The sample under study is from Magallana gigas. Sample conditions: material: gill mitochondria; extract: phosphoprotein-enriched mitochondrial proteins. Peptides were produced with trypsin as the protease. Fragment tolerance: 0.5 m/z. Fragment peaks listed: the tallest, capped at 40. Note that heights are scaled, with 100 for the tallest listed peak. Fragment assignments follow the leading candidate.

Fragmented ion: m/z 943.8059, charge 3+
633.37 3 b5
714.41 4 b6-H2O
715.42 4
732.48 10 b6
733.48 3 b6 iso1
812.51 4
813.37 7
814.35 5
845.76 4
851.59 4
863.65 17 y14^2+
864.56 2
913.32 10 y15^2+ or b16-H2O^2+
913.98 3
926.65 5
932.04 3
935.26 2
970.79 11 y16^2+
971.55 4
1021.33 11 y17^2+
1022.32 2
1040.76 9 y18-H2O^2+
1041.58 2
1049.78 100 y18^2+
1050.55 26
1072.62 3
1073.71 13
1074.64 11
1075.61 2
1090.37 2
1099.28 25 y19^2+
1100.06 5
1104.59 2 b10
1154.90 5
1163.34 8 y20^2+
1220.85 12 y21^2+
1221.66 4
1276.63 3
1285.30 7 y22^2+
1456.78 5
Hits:
  FLEDQVGTDVPQVIWDELNAQEKR, probability 90%
Modifications: none; Theoretical neutral mass: 2828.3981 Da